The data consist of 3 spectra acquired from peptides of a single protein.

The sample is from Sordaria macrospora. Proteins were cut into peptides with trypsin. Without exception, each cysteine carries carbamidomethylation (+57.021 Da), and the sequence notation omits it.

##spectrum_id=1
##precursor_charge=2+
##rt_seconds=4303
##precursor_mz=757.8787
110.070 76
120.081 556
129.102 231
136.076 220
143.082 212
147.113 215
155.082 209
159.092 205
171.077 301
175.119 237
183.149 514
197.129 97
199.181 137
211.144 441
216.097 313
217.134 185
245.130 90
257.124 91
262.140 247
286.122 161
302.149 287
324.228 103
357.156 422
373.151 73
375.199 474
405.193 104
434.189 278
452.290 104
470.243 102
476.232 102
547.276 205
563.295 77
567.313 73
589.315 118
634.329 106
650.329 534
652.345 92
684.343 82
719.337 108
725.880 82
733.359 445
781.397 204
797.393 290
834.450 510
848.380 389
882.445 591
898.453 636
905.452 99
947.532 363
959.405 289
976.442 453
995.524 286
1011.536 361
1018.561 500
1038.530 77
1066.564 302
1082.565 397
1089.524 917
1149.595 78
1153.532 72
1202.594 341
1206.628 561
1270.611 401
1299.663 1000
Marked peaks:
  120.081 immonium F
  136.076 immonium Y
  175.119 y1
  217.134 a2
  245.130 b2
  286.122 internal PGM
  302.149 b3
  357.156 internal PGMA
  470.243 internal PGMAI
  563.295 y4
  634.329 y5
  652.345 y12-64^2+
  684.343 y12^2+
  725.880 prec-64^2+
  797.393 y6
  834.450 y7-64
  898.453 y7
  947.532 y8-64
  1011.536 y8
  1018.561 y9-64
  1082.565 y9
  1206.628 y11-64
  1270.611 y11
Likeliest peptide: FPGMAITYALM[Oxidation]QR
Match probability: 0.99
Other candidates: -

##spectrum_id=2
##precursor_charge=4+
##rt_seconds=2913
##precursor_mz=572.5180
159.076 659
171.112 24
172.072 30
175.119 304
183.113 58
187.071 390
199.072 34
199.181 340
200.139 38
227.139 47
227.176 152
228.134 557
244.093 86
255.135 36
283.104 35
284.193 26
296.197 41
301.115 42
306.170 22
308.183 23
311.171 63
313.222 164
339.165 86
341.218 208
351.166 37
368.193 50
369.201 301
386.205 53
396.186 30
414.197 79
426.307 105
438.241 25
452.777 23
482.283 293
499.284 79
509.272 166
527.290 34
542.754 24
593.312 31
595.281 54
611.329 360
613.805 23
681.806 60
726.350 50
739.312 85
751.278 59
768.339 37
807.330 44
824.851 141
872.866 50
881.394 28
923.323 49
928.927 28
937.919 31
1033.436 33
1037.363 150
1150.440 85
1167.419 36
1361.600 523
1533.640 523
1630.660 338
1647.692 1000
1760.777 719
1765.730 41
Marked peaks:
  159.076 a2
  171.112 internal GL
  172.072 internal NG
  175.119 y1
  187.071 b2
  199.181 internal LL-28
  200.139 internal LN-28
  227.176 internal LL
  228.134 internal LN
  244.093 b3
  283.104 b4-18
  301.115 b4
  306.170 y5^2+
  341.218 internal LLN
  369.201 y3
  386.205 a5
  396.186 b5-18
  414.197 b5
  482.283 y4
  509.272 b6-18
  593.312 y5-18
  595.281 y9^2+
  611.329 y5
  726.350 y6
  928.927 y16-17^2+
  1361.600 y11
  1533.640 y13
  1630.660 y14-17
  1647.692 y14
  1760.777 y15
Likeliest peptide: GEGGLLLNGDGDRFCDELGHR
Match probability: 0.99
Other candidates: -

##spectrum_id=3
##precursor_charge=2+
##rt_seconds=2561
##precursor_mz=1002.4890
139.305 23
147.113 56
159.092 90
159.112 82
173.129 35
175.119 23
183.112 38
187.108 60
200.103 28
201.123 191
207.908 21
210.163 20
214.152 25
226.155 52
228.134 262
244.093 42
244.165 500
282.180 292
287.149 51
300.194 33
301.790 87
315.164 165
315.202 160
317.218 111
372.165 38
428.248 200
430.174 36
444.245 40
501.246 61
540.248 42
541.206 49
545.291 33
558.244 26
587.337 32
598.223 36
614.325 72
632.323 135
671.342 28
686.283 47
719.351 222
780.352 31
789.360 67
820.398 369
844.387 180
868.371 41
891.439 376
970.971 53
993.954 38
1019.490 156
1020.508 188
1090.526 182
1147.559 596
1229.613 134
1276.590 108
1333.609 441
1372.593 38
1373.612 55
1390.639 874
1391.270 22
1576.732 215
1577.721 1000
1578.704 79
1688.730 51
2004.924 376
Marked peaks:
  147.113 y1
  159.092 immonium W
  159.112 internal SV-28
  173.129 a2
  183.112 b2-18
  187.108 internal SV
  200.103 internal AQ
  201.123 b2
  226.155 y2-18
  228.134 internal VQ
  244.093 internal GGE
  244.165 y2
  282.180 b3-18
  300.194 b3
  315.164 internal SVQ
  315.202 y3
  372.165 internal QWG
  428.248 b4
  444.245 y4
  501.246 y10-18^2+
  545.291 y5
  614.325 b5
  632.323 y6
  671.342 b6
  719.351 y7
  780.352 y16-17^2+
  820.398 y8
  844.387 y17-17^2+
  891.439 y9
  1019.490 y10
  1090.526 y11
  1147.559 y12
  1276.590 y13
  1333.609 y14
  1373.612 y15-17
  1390.639 y15
  1576.732 y16
Likeliest peptide: ISVQWGGEGAQATSSTEAPK
Match probability: 0.99
Other candidates: -

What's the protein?
fumarate reductase (NADH) (SMACR_05782, A0A8S8ZKZ3).

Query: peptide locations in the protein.
FPGMAITYALMQR (129-141), GEGGLLLNGDGDRFCDELGHR (272-292), ISVQWGGEGAQATSSTEAPK (492-511).

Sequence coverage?
54 of the 615 residues, or 9%.